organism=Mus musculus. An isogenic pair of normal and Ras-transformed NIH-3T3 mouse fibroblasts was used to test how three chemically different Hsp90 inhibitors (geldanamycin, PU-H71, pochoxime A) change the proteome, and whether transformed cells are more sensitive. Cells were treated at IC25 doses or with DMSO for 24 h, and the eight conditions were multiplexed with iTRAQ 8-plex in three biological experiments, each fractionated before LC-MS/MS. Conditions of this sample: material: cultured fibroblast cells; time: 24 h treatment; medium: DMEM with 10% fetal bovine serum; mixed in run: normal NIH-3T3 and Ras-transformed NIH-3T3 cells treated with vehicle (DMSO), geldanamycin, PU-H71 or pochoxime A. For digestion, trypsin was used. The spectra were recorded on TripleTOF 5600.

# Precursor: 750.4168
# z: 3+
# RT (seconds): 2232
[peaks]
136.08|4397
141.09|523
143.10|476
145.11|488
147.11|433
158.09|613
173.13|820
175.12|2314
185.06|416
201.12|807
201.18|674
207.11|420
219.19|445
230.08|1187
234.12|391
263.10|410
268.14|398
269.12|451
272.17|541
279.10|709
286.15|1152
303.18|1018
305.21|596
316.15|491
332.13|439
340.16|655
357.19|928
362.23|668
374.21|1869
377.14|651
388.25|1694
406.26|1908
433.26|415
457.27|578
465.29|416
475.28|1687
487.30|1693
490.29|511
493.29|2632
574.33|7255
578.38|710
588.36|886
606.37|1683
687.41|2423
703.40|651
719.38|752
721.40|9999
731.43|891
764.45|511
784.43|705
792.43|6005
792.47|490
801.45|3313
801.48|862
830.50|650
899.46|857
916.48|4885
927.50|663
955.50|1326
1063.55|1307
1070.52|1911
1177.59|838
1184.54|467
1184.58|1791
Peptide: (itraq8)-QGIQVLVSTSNVSSLEGAR
Probability: 90%
Formula: C88[13C]7H165N28[15N]O33
Theoretical neutral mass: 2248.2330 Da
Mass error: -2.0 ppm
Share of listed intensity explained: 10%
Bonds covered: 7 of 18
Protein's organism: Mus musculus
Precursor neutral mass: 2248.229 Da
Residues whose order the peaks leave open: I3-Q4, L6-V12, S13-E16, G17-A18
Peak labels: 158.09 = y1-NH3 | 175.12 = y1 | 286.15 = y3-NH3 | 303.18 = y3 | 305.21 = tag ion | 433.26 = b1 | 490.29 = b2 | 719.38 = y7 | 731.43 = b4 | 830.50 = b5